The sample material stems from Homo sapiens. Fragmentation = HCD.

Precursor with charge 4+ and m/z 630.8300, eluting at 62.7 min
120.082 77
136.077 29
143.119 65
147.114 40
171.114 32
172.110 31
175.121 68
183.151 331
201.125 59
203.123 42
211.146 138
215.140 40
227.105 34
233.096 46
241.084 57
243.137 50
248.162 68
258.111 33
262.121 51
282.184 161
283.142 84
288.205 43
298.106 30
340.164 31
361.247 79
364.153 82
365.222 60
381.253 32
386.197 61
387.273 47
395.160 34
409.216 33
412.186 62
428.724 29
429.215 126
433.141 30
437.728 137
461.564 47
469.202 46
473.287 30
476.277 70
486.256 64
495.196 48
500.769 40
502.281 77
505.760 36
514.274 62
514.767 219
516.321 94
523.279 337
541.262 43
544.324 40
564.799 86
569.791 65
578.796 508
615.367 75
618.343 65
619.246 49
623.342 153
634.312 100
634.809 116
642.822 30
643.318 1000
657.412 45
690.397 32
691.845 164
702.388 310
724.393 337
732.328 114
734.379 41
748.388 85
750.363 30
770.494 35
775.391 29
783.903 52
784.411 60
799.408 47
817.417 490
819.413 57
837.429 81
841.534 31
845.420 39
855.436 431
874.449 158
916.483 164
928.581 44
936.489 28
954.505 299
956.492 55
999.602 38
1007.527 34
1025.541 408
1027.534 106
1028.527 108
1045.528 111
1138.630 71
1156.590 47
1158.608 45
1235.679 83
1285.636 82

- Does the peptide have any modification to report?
  Yes, this peptide carries deamidation on N8.

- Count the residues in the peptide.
  24 residues in total.

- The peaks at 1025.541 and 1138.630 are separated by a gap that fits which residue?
  The two peaks differ by 113.089; this matches leucine or isoleucine (L/I), residue mass 113.084.

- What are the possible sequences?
  PPAVHLSN[Deamidated]GPGQEPIAVMTFDLTK
Reliability: near certain, 99%
Also possible: none

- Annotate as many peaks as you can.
  * 120.082 = imm(F)
* 143.119 = internal-AV-CO
* 147.114 = y1
* 171.114 = internal-AV
* 183.151 = internal-PI-CO
* 201.125 = internal-LS
* 211.146 = internal-PI
* 215.140 = internal-LT
* 227.105 = internal-EP
* 233.096 = internal-MT
* 248.162 = y2
* 258.111 = internal-QE
* 282.184 = internal-PIA
* 283.142 = internal-PGQ
* 340.164 = internal-GPGQ
* 361.247 = y3
* 364.153 = internal-TFD
* 365.222 = b4
* 381.253 = internal-PIAV
* 409.216 = b8²⁺
* 412.186 = internal-PGQE
* 428.724 = b9-H2O²⁺
* 429.215 = b9-NH3²⁺
* 437.728 = b9²⁺
* 476.277 = y4
* 486.256 = b10²⁺
* 495.196 = internal-MTFD
* 502.281 = b5
* 505.760 = b11-H2O²⁺
* 514.767 = b11²⁺
* 569.791 = b12-H2O²⁺
* 578.796 = b12²⁺
* 615.367 = b6
* 618.343 = y11²⁺
* 623.342 = y5
* 634.312 = b13-H2O²⁺
* 634.809 = b13-NH3²⁺
* 643.318 = b13²⁺
* 691.845 = b14²⁺
* 724.393 = y6
* 748.388 = b15²⁺
* 775.391 = b16-NH3²⁺
* 783.903 = b16²⁺
* 784.411 = b16²⁺ 13C
* 799.408 = b8-H2O
* 817.417 = b8
* 837.429 = y7-H2O
* 855.436 = y7
* 874.449 = b9
* 936.489 = y8-H2O
* 954.505 = y8
* 1007.527 = y9-H2O
* 1025.541 = y9
* 1028.527 = b11
* 1138.630 = y10
* 1156.590 = b12
* 1235.679 = y11
* 1285.636 = b13

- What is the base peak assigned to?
  The identity of the m/z 643.318 peak is b13²⁺: the first 13 residues (PPAVHLSNGPGQE), charge 2+.

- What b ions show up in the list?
  b4, b5, b6, b8, b9, b10, b11, b12, b13, b14, b15 and b16.